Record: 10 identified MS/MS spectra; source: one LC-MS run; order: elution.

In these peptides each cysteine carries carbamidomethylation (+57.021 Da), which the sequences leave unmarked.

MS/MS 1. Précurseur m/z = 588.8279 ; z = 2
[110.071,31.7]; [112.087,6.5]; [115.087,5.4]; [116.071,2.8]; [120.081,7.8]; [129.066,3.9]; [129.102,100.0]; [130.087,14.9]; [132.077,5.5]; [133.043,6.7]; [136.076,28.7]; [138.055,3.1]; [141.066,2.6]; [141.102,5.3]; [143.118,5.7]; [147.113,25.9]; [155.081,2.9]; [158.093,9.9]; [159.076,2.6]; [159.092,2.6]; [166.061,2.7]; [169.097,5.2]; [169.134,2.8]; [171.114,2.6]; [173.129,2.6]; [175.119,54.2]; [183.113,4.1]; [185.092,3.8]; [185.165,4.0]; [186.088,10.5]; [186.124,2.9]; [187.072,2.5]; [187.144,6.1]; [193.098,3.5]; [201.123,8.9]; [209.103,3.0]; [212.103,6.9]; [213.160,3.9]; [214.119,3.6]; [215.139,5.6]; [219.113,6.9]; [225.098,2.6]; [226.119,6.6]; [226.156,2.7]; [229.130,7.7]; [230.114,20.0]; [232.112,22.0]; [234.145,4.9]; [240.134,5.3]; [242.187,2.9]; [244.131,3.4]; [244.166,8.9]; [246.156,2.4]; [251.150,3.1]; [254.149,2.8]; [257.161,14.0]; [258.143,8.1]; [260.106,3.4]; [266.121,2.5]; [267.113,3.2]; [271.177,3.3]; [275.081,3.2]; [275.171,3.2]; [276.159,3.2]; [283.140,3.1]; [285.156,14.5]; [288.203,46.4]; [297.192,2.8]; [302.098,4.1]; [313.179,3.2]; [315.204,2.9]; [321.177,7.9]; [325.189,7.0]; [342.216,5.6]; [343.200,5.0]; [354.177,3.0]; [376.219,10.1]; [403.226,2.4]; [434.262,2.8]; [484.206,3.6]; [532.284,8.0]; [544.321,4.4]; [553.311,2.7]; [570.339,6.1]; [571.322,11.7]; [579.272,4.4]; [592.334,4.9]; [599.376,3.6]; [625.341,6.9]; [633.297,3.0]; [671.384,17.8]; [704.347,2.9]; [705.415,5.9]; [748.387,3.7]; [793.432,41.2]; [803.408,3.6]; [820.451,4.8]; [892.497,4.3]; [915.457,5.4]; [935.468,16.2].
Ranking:
* LKDDLGTISSK, 90%
Backbone bonds with an ion: 8 of 10 | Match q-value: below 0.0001
Peak annotations: 147.113 is y1 +K, 234.145 is y2 +S, 321.177 is y3 +S, 434.262 is y4 +I, 592.334 is y6 +GT, 705.415 is y7 +L, 935.468 is y9 +DD, 532.284 is y10 2+ +K, 242.187 is b2 +LK, 129.102 is y1-H2O, 130.087 is y1-NH3, 803.408 is y8-NH3

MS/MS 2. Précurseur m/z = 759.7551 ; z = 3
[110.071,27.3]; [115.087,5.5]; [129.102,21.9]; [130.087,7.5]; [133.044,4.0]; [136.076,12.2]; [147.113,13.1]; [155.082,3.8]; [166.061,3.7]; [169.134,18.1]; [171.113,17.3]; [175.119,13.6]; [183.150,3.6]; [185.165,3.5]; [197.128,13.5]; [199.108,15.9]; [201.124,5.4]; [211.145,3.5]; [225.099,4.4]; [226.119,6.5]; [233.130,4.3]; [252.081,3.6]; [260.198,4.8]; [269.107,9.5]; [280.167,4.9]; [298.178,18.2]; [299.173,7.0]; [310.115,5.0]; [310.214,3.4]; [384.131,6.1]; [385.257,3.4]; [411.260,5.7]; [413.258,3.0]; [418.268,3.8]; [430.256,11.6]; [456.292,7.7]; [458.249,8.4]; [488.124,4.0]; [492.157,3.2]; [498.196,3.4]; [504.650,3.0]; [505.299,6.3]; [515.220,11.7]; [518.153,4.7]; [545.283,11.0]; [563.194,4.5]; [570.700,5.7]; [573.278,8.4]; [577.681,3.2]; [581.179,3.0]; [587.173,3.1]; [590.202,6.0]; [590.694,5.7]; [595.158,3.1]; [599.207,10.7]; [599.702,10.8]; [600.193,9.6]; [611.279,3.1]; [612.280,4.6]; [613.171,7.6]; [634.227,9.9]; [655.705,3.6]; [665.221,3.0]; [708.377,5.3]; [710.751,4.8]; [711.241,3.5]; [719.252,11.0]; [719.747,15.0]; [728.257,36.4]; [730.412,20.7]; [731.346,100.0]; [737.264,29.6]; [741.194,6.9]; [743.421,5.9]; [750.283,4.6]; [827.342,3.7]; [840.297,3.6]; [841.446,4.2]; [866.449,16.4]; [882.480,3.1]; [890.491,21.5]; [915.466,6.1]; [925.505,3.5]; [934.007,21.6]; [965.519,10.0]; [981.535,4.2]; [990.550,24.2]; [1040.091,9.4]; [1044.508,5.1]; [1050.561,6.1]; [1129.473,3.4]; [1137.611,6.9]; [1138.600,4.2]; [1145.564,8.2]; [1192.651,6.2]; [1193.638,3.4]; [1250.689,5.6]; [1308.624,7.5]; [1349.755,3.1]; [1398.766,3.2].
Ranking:
* TPVLSPQRPLTTQQPQSGTLK, 99%
Backbone bonds with an ion: 10 of 20 | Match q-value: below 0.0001
Peak annotations: 147.113 is y1 +K, 260.198 is y2 +L, 418.268 is y4 +GT, 505.299 is y5 +S, 730.412 is y7 +PQ, 1398.766 is y13, 890.491 is y16 2+ +PQR, 934.007 is y17 2+ +S, 990.550 is y18 2+ +L, 1040.091 is y19 2+ +V, 199.108 is b2 +TP, 298.178 is b3 +V, 411.260 is b4 +L, 129.102 is y1-H2O, 130.087 is y1-NH3, 201.124 is y4-NH3 2+, 841.446 is y8-NH3, 925.505 is y17-NH3 2+, 981.535 is y18-H2O 2+, 280.167 is b3-H2O, 171.113 is a2, 310.214 is internal-PVL
Likely interfering peptide: LPYTEGDAQQLQR [z=2] - 175.119 is y1, 211.145 is b2, 743.421 is y6, 915.466 is y8, 1044.508 is y9, 1145.564 is y10, 1308.624 is y11

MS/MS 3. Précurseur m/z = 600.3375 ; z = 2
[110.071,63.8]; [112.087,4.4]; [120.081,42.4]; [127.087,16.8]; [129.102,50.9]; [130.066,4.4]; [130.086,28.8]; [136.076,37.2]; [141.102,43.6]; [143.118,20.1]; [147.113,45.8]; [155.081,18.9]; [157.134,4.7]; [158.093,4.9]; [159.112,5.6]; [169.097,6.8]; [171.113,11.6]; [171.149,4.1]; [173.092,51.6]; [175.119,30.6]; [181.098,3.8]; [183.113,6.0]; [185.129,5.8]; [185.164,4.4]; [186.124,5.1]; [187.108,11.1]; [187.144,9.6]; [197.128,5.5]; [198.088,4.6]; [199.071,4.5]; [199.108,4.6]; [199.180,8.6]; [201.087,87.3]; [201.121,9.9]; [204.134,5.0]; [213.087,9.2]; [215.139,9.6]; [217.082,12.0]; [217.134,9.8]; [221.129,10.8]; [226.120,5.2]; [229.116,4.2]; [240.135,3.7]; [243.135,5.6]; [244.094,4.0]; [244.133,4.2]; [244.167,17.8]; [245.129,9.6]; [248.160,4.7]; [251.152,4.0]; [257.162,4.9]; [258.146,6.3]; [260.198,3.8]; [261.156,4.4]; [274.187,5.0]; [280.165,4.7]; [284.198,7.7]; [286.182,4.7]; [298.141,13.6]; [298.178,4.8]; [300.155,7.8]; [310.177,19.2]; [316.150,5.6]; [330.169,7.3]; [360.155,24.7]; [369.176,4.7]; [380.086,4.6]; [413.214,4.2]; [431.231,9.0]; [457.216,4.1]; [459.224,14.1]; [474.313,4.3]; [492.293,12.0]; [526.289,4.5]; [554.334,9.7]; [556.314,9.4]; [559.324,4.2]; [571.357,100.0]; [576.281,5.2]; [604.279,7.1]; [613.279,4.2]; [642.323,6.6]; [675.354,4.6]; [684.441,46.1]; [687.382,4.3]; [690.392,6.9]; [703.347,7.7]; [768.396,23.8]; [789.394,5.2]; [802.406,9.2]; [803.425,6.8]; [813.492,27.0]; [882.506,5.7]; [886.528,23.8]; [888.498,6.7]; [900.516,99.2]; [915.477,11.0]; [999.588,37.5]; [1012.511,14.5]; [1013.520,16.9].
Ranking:
* AEVSELPTVVR, 99%
Backbone bonds with an ion: 6 of 10 | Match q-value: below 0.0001
Peak annotations: 175.119 is y1 +R, 274.187 is y2 +V, 571.357 is y5 +PTV, 286.182 is y5 2+, 684.441 is y6 +L, 900.516 is y8 +SE, 999.588 is y9 +V, 201.087 is b2 +AE, 300.155 is b3 +V, 158.093 is y1-NH3, 257.162 is y2-NH3, 554.334 is y5-NH3, 882.506 is y8-H2O, 369.176 is b4-H2O, 173.092 is a2, 280.165 is internal-PTV-H2O, 298.141 is internal-EVS-H2O, 298.178 is internal-PTV, 316.150 is internal-EVS, 112.087 is imm R-NH3

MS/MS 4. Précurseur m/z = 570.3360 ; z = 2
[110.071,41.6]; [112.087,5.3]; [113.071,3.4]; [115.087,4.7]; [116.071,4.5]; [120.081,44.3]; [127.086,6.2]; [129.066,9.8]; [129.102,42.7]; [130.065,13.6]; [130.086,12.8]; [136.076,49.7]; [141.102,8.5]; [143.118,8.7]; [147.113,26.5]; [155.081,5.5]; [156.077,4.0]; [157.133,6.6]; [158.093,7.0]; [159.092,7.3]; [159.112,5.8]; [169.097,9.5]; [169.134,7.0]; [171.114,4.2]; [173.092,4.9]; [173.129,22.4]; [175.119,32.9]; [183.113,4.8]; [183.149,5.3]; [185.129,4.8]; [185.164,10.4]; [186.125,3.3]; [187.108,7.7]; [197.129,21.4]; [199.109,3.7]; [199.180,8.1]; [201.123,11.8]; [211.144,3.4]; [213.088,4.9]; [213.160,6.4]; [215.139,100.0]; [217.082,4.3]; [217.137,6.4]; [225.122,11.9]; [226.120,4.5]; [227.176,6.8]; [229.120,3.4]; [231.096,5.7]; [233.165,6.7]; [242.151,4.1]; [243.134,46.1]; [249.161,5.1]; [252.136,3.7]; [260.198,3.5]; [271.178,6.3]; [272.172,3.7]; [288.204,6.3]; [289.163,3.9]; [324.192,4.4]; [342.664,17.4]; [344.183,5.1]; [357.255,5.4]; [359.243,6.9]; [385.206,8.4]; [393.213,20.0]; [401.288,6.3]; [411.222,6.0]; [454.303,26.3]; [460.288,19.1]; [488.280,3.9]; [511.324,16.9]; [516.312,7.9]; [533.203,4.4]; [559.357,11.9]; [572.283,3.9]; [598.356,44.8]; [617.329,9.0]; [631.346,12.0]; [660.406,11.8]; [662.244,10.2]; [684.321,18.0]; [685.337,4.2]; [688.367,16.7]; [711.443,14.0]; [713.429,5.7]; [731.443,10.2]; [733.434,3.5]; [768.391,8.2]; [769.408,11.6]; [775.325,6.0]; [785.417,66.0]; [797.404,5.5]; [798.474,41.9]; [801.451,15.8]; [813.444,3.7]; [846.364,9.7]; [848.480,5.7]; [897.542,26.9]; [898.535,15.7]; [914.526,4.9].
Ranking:
* EIVSISGPPLK, 99%
Backbone bonds with an ion: 8 of 10 | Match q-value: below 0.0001
Peak annotations: 147.113 is y1 +K, 260.198 is y2 +L, 454.303 is y4 +PP, 511.324 is y5 +G, 598.356 is y6 +S, 711.443 is y7 +I, 798.474 is y8 +S, 897.542 is y9 +V, 243.134 is b2 +EI, 129.102 is y1-H2O, 130.086 is y1-NH3, 225.122 is b2-H2O, 324.192 is b3-H2O, 411.222 is b4-H2O, 215.139 is a2, 252.136 is internal-GPP

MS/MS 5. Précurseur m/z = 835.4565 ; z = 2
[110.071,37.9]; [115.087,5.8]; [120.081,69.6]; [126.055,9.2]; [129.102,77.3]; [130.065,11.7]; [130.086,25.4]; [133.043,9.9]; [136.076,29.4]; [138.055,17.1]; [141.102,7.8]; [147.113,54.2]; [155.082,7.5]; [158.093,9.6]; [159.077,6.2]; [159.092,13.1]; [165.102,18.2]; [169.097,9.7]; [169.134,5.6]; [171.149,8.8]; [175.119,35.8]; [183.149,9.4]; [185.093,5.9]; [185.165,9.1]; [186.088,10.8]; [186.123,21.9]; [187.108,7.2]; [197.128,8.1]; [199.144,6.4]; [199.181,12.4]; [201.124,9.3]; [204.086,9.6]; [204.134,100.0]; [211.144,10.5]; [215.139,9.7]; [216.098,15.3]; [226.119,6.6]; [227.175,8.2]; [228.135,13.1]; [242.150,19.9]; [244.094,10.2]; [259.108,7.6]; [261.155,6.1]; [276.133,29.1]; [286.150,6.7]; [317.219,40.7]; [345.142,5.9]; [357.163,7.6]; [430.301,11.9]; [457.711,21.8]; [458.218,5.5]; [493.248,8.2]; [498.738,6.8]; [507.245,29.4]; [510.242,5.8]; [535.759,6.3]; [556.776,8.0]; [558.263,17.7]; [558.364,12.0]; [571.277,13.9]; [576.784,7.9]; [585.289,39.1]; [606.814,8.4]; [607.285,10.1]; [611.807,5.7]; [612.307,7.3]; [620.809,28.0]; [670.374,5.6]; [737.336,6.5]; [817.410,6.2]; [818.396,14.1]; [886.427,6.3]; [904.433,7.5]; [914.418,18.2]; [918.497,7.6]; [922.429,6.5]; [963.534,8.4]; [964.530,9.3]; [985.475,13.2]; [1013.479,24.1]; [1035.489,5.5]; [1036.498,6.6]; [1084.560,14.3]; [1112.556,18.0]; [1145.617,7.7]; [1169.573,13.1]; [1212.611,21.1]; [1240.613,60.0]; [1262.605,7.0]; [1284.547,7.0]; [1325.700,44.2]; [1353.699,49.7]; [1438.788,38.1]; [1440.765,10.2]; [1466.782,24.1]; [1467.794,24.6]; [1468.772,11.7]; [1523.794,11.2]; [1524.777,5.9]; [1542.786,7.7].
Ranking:
* SQEGRPMQVVGALIGK, 99%
Backbone bonds with an ion: 11 of 15 | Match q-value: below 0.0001
Peak annotations: 147.113 is y1 +K, 204.134 is y2 +G, 317.219 is y3 +I, 430.301 is y4 +L, 558.364 is y6 +GA, 216.098 is b2 +SQ, 345.142 is b3 +E, 558.263 is b5 +GR, 914.418 is b8 +PMQ, 457.711 is b8 2+, 1013.479 is b9 +V, 507.245 is b9 2+, 1112.556 is b10 +V, 556.776 is b10 2+, 1169.573 is b11 +G, 585.289 is b11 2+, 1240.613 is b12 +A, 620.809 is b12 2+, 1353.699 is b13 +L, 1466.782 is b14 +I, 1523.794 is b15 +G, 129.102 is y1-H2O, 130.086 is y1-NH3, 186.123 is y2-H2O, 187.108 is y2-NH3, 498.738 is b9-NH3 2+, 576.784 is b11-NH3 2+, 611.807 is b12-H2O 2+, 1084.560 is a10, 1212.611 is a12, 1325.700 is a13, 1438.788 is a14, 171.149 is internal-VV-CO, 199.144 is internal-VV, 199.181 is internal-LI-CO, 227.175 is internal-LI, 228.135 is internal-QV, 242.150 is internal-GAL, 612.307 is b12-H2O 2+ M+1, 1467.794 is b14 M+1

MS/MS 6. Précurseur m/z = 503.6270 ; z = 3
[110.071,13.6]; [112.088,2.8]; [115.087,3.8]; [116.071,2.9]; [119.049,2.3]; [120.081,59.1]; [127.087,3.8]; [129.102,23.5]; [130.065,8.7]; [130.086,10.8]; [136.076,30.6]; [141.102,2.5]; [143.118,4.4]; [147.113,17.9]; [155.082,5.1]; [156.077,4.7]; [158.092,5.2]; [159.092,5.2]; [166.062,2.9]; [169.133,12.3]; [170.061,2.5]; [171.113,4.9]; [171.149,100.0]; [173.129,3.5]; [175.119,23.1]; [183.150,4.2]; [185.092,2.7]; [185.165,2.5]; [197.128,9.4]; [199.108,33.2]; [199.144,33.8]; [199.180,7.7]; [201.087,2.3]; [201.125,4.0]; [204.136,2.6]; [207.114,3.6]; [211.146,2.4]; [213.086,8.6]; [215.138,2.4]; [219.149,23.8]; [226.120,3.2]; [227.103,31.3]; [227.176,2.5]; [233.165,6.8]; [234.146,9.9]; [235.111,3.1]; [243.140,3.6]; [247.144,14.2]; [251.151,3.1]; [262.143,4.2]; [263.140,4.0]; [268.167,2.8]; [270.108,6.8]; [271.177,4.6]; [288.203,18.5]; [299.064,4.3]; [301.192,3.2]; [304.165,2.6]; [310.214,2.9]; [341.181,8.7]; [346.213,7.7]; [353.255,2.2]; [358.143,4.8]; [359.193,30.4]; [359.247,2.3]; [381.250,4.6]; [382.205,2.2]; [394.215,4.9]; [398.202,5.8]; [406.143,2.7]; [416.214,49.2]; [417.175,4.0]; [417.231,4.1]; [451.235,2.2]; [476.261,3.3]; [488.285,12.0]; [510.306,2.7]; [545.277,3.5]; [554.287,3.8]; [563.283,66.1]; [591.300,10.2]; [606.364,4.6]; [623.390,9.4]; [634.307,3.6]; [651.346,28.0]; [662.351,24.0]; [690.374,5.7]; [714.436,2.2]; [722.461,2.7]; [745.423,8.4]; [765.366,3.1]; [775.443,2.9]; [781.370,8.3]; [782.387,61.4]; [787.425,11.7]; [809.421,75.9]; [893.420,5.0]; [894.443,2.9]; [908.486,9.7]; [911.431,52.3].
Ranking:
* KNPLGLVPVLEDSK, 90%
Backbone bonds with an ion: 7 of 13 | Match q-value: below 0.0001
Peak annotations: 147.113 is y1 +K, 234.146 is y2 +S, 591.300 is y5 +LED, 690.374 is y6 +V, 787.425 is y7 +P, 394.215 is y7 2+, 510.306 is b5, 623.390 is b6 +L, 722.461 is b7 +V, 129.102 is y1-H2O, 130.086 is y1-NH3, 226.120 is b2-NH3, 247.144 is b5-NH3 2+, 606.364 is b6-NH3
Likely interfering peptide: VVFVFGPDK [z=2] - 199.144 is b2, 262.143 is y2, 346.213 is b3, 359.193 is y3, 416.214 is y4, 563.283 is y5, 662.351 is y6, 809.421 is y7, 908.486 is y8

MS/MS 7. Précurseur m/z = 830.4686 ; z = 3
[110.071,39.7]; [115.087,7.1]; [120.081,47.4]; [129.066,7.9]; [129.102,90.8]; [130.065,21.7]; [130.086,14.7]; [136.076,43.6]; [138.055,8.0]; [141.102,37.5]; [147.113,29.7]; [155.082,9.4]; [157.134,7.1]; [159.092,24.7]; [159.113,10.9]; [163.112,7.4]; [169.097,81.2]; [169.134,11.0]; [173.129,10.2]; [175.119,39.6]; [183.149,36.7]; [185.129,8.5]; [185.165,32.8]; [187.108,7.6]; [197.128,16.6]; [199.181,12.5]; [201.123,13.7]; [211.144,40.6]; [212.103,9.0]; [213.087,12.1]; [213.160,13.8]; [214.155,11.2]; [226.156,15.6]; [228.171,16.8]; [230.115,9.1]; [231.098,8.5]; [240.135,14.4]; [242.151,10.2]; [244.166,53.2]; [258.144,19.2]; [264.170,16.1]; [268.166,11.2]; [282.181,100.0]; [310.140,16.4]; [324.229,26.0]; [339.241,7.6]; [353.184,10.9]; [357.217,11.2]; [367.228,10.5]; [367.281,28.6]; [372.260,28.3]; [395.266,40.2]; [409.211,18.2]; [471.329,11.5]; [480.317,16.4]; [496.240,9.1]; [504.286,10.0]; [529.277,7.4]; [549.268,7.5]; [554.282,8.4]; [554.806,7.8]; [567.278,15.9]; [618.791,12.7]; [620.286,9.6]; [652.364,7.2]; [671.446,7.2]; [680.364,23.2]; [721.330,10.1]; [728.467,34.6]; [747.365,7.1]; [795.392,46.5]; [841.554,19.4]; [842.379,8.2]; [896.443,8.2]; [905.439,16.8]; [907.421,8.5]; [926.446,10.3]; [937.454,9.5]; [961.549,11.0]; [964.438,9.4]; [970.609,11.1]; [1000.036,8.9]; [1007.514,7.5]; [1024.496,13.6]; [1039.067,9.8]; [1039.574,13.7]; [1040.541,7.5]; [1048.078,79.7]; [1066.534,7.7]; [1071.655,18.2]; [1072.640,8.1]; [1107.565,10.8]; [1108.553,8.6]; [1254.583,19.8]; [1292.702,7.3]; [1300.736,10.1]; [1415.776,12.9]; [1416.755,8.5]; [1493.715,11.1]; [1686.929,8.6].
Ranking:
* APLLPPDVSALDTQTEIGSIVKPK, 99%
Backbone bonds with an ion: 12 of 23 | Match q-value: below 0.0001
Peak annotations: 147.113 is y1 +K, 244.166 is y2 +P, 372.260 is y3 +K, 471.329 is y4 +V, 671.446 is y6 +SI, 728.467 is y7 +G, 841.554 is y8 +I, 1415.776 is y13, 1686.929 is y16 +SAL, 1048.078 is y20 2+, 169.097 is b2 +AP, 282.181 is b3 +L, 395.266 is b4 +L, 129.102 is y1-H2O, 130.086 is y1-NH3, 226.156 is y2-H2O, 1039.067 is y20-H2O 2+, 264.170 is b3-H2O, 141.102 is a2, 240.135 is internal-VSA-H2O, 258.144 is internal-VSA, 310.140 is internal-PPD, 324.229 is internal-PLL, 357.217 is internal-GSIV, 409.211 is internal-PPDV, 496.240 is internal-PPDVS, 567.278 is internal-PPDVSA, 1039.574 is y20-H2O 2+ M+1

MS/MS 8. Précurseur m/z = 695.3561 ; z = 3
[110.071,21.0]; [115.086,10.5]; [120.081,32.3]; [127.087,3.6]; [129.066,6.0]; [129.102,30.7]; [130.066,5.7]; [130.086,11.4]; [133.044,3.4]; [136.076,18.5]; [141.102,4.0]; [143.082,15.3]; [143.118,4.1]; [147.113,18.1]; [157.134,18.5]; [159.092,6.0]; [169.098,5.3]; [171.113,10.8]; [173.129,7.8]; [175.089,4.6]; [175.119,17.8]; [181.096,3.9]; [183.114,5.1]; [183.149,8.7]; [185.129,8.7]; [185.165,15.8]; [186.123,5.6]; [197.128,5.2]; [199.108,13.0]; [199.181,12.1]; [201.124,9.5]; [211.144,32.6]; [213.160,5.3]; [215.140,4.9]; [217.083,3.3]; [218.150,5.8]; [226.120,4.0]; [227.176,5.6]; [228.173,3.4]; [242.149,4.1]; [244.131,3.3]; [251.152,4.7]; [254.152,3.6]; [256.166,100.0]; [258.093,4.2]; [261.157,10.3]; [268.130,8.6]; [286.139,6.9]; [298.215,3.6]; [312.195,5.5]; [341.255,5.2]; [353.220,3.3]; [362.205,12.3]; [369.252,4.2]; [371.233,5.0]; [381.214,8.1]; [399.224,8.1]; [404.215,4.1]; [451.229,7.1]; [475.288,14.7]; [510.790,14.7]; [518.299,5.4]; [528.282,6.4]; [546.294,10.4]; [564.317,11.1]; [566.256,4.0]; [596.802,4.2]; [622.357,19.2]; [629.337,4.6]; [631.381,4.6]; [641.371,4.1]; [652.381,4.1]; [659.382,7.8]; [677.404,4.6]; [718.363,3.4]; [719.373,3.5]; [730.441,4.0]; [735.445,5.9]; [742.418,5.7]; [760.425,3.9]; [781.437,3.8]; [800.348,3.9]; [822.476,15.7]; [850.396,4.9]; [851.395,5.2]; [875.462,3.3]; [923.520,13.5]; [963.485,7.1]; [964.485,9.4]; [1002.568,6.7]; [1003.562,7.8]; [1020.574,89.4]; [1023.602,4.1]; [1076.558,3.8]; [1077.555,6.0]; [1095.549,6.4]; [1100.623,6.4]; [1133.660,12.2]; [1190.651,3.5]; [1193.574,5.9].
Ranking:
* IHEAIIQSPPIDDFDVFK, 90%
Backbone bonds with an ion: 8 of 17 | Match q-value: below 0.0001
Peak annotations: 147.113 is y1 +K, 197.128 is y3 2+ +VF, 1095.549 is y9, 596.802 is y10 2+ +P, 251.152 is b2 +IH, 451.229 is b4 +EA, 226.120 is b4 2+, 564.317 is b5 +I, 677.404 is b6 +I, 129.102 is y1-H2O, 130.086 is y1-NH3, 659.382 is b6-H2O, 875.462 is b8-NH3, 110.071 is imm H, 120.081 is imm F
Likely interfering peptide: AAILPTSIFLTNK [z=2] - 143.082 is b2, 256.166 is b3, 261.157 is y2, 362.205 is y3, 369.252 is b4, 475.288 is y4, 622.357 is y5, 735.445 is y6, 822.476 is y7, 923.520 is y8, 1020.574 is y9, 1133.660 is y10

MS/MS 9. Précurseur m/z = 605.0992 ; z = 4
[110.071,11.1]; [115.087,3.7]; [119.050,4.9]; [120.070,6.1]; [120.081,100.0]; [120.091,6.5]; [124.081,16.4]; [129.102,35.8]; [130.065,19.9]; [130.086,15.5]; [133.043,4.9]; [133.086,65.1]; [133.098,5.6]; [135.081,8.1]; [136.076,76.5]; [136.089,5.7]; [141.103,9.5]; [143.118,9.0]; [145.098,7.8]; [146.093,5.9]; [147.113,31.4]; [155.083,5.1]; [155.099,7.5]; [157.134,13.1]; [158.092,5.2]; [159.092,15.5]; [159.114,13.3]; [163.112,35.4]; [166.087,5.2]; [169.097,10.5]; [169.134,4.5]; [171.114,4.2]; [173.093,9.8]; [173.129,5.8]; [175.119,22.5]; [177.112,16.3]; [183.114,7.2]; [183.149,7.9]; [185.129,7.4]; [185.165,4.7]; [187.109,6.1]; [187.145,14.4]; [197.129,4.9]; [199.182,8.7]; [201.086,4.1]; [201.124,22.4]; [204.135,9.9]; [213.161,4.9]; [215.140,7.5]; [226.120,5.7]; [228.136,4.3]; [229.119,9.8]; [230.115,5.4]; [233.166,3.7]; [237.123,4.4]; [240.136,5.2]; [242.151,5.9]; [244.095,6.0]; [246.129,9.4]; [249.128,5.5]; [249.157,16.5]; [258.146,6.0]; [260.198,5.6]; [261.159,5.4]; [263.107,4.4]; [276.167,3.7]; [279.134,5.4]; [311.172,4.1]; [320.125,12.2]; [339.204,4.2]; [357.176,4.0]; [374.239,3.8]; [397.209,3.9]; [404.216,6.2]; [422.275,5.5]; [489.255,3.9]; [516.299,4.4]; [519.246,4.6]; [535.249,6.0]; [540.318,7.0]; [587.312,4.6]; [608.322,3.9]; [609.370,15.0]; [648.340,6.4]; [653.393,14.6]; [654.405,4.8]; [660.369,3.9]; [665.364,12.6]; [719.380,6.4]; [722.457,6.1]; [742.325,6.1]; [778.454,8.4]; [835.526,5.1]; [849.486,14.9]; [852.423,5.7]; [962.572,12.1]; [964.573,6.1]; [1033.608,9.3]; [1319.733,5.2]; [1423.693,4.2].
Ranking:
* SVKPQILSVFGDIALALGGEFKK, 99%
Backbone bonds with an ion: 11 of 22 | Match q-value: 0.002
Peak annotations: 147.113 is y1 +K, 422.275 is y3 +FK, 276.167 is y4 2+ +E, 665.364 is y6 +GG, 778.454 is y7 +L, 849.486 is y8 +A, 962.572 is y9 +L, 1033.608 is y10 +A, 187.109 is b2 +SV, 540.318 is b5 +KPQ, 653.393 is b6 +I, 129.102 is y1-H2O, 130.086 is y1-NH3, 648.340 is y6-NH3, 169.097 is b2-H2O, 159.114 is a2, 228.136 is internal-LGG, 242.151 is internal-ALG, 244.095 is internal-GGE, 320.125 is internal-FGD, 339.204 is internal-PQI, 357.176 is internal-GDIA, 120.081 is imm F

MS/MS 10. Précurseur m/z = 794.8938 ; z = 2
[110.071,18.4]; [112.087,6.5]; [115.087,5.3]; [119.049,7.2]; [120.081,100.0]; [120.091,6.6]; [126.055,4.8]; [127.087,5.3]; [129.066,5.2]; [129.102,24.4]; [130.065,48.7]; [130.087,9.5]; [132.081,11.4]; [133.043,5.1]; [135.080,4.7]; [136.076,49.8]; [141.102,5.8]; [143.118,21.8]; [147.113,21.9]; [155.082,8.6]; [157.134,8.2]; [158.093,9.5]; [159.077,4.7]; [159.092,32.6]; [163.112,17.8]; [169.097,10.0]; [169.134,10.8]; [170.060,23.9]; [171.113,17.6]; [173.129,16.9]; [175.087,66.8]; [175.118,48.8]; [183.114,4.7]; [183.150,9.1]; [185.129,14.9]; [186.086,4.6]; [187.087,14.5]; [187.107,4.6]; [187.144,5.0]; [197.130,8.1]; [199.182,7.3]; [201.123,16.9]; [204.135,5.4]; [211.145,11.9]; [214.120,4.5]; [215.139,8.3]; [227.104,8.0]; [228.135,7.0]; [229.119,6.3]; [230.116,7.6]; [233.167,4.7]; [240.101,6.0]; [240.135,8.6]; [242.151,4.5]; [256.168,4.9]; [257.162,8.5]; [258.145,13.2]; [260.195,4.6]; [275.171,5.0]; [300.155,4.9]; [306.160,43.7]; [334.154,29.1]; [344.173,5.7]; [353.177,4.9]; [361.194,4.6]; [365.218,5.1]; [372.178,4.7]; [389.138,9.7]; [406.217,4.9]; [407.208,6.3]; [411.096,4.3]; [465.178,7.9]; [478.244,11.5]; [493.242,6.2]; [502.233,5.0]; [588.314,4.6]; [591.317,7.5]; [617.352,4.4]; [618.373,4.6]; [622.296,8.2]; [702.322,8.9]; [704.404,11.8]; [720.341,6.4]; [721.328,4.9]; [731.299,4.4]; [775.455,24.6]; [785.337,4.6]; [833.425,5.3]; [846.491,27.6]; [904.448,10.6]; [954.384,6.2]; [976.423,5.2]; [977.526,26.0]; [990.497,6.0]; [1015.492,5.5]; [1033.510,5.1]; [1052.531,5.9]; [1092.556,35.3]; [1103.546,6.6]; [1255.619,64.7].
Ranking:
* FWYDMAALLATMR, 90%
Backbone bonds with an ion: 10 of 12 | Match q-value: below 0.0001
Peak annotations: 175.118 is y1 +R, 306.160 is y2 +M, 407.208 is y3 +T, 478.244 is y4 +A, 704.404 is y6 +LL, 775.455 is y7 +A, 846.491 is y8 +A, 977.526 is y9 +M, 1092.556 is y10 +D, 1255.619 is y11 +Y, 334.154 is b2 +FW, 158.093 is y1-NH3, 157.134 is internal-AL-CO, 185.129 is internal-AL, 256.168 is internal-AAL, 465.178 is internal-WYD, 112.087 is imm R-NH3, 120.081 is imm F, 136.076 is imm Y, 159.092 is imm W

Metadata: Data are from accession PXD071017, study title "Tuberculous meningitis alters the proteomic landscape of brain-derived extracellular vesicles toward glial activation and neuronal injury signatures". Sample organism: Oryctolagus cuniculus. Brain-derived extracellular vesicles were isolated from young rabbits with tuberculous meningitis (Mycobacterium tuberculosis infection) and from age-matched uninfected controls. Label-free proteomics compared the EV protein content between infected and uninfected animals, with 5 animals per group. Conditions of this sample: material: brain-derived extracellular vesicles. The enzyme used for digestion was trypsin. The data come from Orbitrap Exploris 240.